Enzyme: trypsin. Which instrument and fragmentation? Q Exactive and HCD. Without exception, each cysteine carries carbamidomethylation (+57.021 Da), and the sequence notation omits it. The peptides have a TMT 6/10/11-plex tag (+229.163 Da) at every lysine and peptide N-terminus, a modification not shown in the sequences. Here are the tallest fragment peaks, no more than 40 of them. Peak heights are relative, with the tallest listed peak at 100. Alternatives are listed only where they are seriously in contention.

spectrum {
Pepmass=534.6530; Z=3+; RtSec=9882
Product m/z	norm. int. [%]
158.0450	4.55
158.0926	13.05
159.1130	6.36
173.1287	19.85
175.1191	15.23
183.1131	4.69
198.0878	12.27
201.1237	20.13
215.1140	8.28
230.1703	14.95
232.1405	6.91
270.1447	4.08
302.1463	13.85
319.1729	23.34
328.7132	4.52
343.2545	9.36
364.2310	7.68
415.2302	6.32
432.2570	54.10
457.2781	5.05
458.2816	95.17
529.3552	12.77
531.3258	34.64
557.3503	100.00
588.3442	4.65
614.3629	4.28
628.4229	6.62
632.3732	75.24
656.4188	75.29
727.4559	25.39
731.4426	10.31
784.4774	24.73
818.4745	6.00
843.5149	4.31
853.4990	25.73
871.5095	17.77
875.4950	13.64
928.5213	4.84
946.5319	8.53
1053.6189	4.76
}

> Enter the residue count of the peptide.
A total of 14 residues.

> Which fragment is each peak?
{"175.1191": "y1 +R", "232.1405": "y2 +G", "319.1729": "y3 +S", "432.2570": "y4 +L", "531.3258": "y5 +V", "632.3732": "y6 +T", "731.4426": "y7 +V", "818.4745": "y8 +S", "875.4950": "y9 +G", "946.5319": "y10 +A", "343.2545": "b1 +L", "458.2816": "b2 +D", "557.3503": "b3 +V", "656.4188": "b4 +V", "727.4559": "b5 +A", "784.4774": "b6 +G", "871.5095": "b7 +S", "158.0926": "y1-NH3", "215.1140": "y2-NH3", "302.1463": "y3-NH3", "415.2302": "y4-NH3", "614.3629": "y6-H2O", "928.5213": "y10-H2O", "853.4990": "b7-H2O", "1053.6189": "b9-H2O", "529.3552": "a3", "628.4229": "a4", "843.5149": "a7", "173.1287": "internal VT-CO", "183.1131": "internal VT-H2O", "201.1237": "internal VT", "230.1703": "intact tag"}

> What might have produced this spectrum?
1. LDVVAGSVTVLSGR, confident